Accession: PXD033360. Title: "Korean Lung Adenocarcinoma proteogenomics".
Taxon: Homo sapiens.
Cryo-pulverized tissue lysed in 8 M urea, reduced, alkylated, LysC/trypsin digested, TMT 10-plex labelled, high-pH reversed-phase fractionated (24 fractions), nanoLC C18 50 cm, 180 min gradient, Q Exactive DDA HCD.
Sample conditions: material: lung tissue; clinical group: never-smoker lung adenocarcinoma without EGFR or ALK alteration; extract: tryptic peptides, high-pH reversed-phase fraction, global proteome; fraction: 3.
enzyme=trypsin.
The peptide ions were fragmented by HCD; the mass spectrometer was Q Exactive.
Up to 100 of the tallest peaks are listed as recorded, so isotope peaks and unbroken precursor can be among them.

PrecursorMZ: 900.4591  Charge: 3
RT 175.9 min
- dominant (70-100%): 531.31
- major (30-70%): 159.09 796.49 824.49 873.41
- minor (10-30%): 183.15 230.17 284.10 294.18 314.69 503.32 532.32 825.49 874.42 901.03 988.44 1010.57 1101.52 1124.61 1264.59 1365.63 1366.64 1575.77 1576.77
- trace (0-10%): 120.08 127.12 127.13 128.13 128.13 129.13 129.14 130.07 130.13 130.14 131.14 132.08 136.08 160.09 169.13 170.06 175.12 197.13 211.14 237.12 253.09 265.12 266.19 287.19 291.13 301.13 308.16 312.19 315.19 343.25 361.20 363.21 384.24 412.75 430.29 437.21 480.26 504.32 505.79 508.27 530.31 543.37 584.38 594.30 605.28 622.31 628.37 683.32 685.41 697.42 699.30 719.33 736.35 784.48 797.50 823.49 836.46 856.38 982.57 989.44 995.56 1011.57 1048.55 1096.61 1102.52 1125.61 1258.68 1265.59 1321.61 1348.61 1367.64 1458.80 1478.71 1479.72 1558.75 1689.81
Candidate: [+229.1629]-GPFPPVWNPITYLDHNNFWR [almost certain, 99%]
PTMs: a TMT 6/10/11-plex tag on the N-terminus
Molecular formula: C128[13C]4H180N31[15N]O30
Monoisotopic mass: 2698.3648 Da
Matched intensity: 84%
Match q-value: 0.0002
Protein match: Amine oxidase [flavin-containing] B (MAOB, P27338)
Protein's organism: Homo sapiens
Measured neutral mass: 2698.355 Da
What each peak is: imm(F) 120.08, tag reporter 127.12, tag reporter 127.13, tag reporter 128.13, tag reporter 128.13, tag reporter 129.13, tag reporter 129.14, tag reporter 130.13, tag reporter 130.14, tag reporter 131.14, imm(Y) 136.08, imm(W) 159.09, imm(W) iso1 160.09, int. PV-CO 169.13, y1+ 175.12, int. PI-CO 183.15, int. PV 197.13, int. PI 211.14, cleaved tag 230.17, int. TY-CO 237.12, int. DH 253.09, int. TY 265.12, b1+ 287.19, int. PPV 294.18, int. WN 301.13, int. PIT 312.19, y2+ 361.20, b2+ 384.24, y6++ 437.21, int. PPVW 480.26, a3+ 503.32, a3+ iso1 504.32, y3+ 508.27, b3+ 531.31, b3+ iso1 532.32, int. PPVWN 594.30, y4-NH3+ 605.28, y4+ 622.31, b4+ 628.37, y10++ 683.32, y5-NH3+ 719.33, y5+ 736.35, a6+ 796.49, a6+ iso1 797.50, b6+ 824.49, b6+ iso1 825.49, y6-NH3+ 856.38, y6+ 873.41, y6+ iso1 874.42, a7+ 982.57, y7+ 988.44, y7+ iso1 989.44, b7+ 1010.57, b7+ iso1 1011.57, a8+ 1096.61, y8+ 1101.52, y8+ iso1 1102.52, b8+ 1124.61, b8+ iso1 1125.61, y9+ 1264.59, y9+ iso1 1265.59, y10-NH3+ 1348.61, y10+ 1365.63, y10+ iso1 1366.64, y10+ iso2 1367.64, y11+ 1478.71, y11+ iso1 1479.72, y12-NH3+ 1558.75, y12+ 1575.77, y12+ iso1 1576.77, y13+ 1689.81